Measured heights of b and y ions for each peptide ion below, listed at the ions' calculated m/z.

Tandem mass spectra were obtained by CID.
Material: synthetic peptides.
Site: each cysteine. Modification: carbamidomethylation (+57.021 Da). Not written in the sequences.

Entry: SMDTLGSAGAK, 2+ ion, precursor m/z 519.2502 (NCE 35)
147.113 12 y1
217.124 25 y5++
218.150 25 y2
219.080 222 b2
245.635 12 y6++
275.171 74 y3
302.177 12 y7++
334.107 148 b3
346.208 86 y4
410.214 62 y9++
433.241 271 y5
435.154 210 b4
475.734 99 y10++
490.262 999 y6
548.238 333 b5
603.346 234 y7
605.260 111 b6
692.292 160 b7
704.394 210 y8
763.329 37 b8
819.421 839 y9
820.351 345 b9
891.388 185 b10

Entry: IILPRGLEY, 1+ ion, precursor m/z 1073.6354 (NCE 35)
424.208 20 y3
593.413 180 b5
637.330 20 y5
650.435 70 b6
734.383 310 y6
763.519 140 b7
847.467 110 y7
892.561 999 b8
960.551 20 y8

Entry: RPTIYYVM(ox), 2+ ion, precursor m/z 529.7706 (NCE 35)
166.053 310 y1
254.161 40 b2
265.122 270 y2
355.209 20 b3
397.713 70 b6++
428.185 190 y3
447.248 190 b7++
468.293 240 b4
591.248 200 y4
631.356 240 b5
704.332 10 y5
794.420 410 b6
805.380 30 y6
893.488 999 b7

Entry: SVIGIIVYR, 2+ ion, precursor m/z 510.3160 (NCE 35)
175.119 40 y1
187.108 210 b2
300.192 170 b3
332.213 10 y5++
338.182 310 y2
357.213 140 b4
417.266 899 y7++
437.251 400 y3
466.800 20 y8++
470.297 500 b5
550.335 999 y4
583.381 190 b6
663.419 180 y5
682.450 170 b7
720.440 629 y6
833.524 609 y7
845.513 40 b8

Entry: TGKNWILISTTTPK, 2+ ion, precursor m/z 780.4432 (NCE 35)
244.166 70 y2
287.171 50 b3
345.213 60 y3
401.214 160 b4
446.261 30 y4
487.300 40 y9++
507.293 10 b9++
547.309 170 y5
587.294 230 b5
608.340 20 b11++
634.341 719 y6
637.361 30 y11++
658.864 390 b12++
700.378 500 b6
701.409 500 y12++
707.390 40 b13++
729.919 90 y13++
747.425 619 y7
813.462 320 b7
860.509 999 y8
926.546 539 b8
973.593 789 y9
1013.578 220 b9
1114.625 40 b10
1159.672 589 y10
1215.673 80 b11
1273.715 719 y11
1316.721 240 b12
1413.774 10 b13

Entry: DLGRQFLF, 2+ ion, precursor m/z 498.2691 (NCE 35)
166.086 280 y1
229.118 60 b2
279.170 120 y2
286.140 20 b3
359.188 60 b6++
384.214 30 y6++
415.730 999 b7++
426.239 110 y3
440.756 50 y7++
442.241 60 b4
554.297 20 y4
570.299 40 b5
710.398 10 y5
717.368 220 b6
767.420 230 y6
830.452 739 b7

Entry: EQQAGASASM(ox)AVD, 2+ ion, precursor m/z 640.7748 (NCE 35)
386.167 103 b3
457.204 172 b4
514.226 69 b5
538.218 379 y5
585.263 689 b6
609.255 999 y6
672.295 138 b7
696.287 792 y7
743.332 241 b8
824.345 172 y9
830.364 34 b9
895.383 103 y10
977.399 69 b10
1048.436 413 b11

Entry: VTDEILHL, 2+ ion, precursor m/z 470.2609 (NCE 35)
201.123 280 b2
269.161 140 y2
316.150 30 b3
370.203 10 y6++
382.245 160 y3
404.714 260 b7++
420.727 50 y7++
445.193 70 b4
495.329 100 y4
558.277 60 b5
624.372 110 y5
671.361 50 b6
739.398 999 y6
808.420 90 b7
840.446 200 y7

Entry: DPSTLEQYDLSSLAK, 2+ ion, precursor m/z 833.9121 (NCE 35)
300.119 50 b3
331.234 30 y3
367.208 30 y7++
401.167 50 b4
418.266 150 y4
448.740 10 y8++
505.298 200 y5
512.769 20 y9++
514.251 170 b5
577.290 20 y10++
618.382 200 y6
633.832 60 y11++
643.293 430 b6
684.356 70 y12++
727.872 130 y13++
733.409 360 y7
771.352 370 b7
776.399 260 y14++
896.472 609 y8
934.415 190 b8
1024.531 559 y9
1049.442 160 b9
1153.573 999 y10
1162.526 200 b10
1249.558 160 b11
1266.658 430 y11
1336.590 60 b12
1367.705 170 y12
1449.674 50 b13
1454.737 60 y13
1520.712 70 b14

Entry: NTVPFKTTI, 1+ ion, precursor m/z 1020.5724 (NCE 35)
412.219 30 b4
462.292 80 y4
609.361 20 y5
687.382 20 b6
706.413 999 y6
788.430 190 b7
805.482 60 y7
889.478 130 b8
906.529 20 y8

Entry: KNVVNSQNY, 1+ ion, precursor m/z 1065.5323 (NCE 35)
342.214 50 b3
424.183 100 y3
441.282 200 b4
511.215 60 y4
555.325 200 b5
625.258 340 y5
642.357 250 b6
724.326 220 y6
770.416 629 b7
823.394 140 y7
884.458 999 b8
937.437 250 y8

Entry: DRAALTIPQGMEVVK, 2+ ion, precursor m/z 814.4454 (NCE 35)
246.181 30 y2
272.135 10 b2
343.172 10 b3
345.250 40 y3
371.216 10 b7++
414.210 50 b4
474.292 30 y4
483.772 20 b9++
512.283 20 b10++
527.294 80 b5
551.302 20 y10++
577.803 40 b11++
605.333 40 y5
607.844 20 y11++
628.341 140 b6
642.324 150 b12++
643.363 50 y12++
662.354 80 y6
678.881 10 y13++
691.858 60 b13++
741.425 999 b7
756.932 869 y14++
790.413 50 y7
838.478 20 b8
887.466 639 y8
966.537 120 b9
1000.550 70 y9
1023.558 80 b10
1101.597 70 y10
1154.599 80 b11
1214.681 20 y11
1283.641 200 b12
1285.718 30 y12
1356.755 40 y13
1382.710 190 b13
1481.778 180 b14

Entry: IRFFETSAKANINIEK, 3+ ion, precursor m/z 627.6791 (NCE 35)
252.145 10 y4++
270.192 60 b2
276.155 80 y2
282.668 190 b4++
347.190 20 b5++
365.708 30 y6++
389.239 80 y3
397.713 40 b6++
401.227 20 y7++
417.261 50 b3
441.229 30 b7++
465.274 210 y8++
476.748 30 b8++
500.793 100 y9++
503.282 130 y4
540.795 60 b9++
544.309 110 y10++
564.329 130 b4
576.314 340 b10++
594.833 849 y11++
616.366 559 y5
633.336 100 b11++
659.354 70 y12++
689.878 220 b12++
693.372 649 b5
730.409 430 y6
732.888 80 y13++
746.899 599 b13++
794.420 310 b6
801.446 999 y7
803.441 420 b14++
806.422 190 y14++
867.962 509 b15++
881.452 210 b7
884.473 50 y15++
929.541 200 y8
952.489 689 b8
1000.579 50 y9
1080.584 80 b9
1087.611 20 y10
1151.621 20 b10
1378.748 10 b12

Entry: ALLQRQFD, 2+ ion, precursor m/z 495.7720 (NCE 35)
185.128 260 b2
281.113 210 y2
298.213 130 b3
347.169 10 y5++
355.719 50 b6++
403.711 999 y6++
409.172 70 y3
426.271 90 b4
429.253 869 b7++
460.253 80 y7++
565.273 230 y4
582.372 100 b5
693.331 440 y5
710.431 330 b6
806.416 480 y6
857.499 60 b7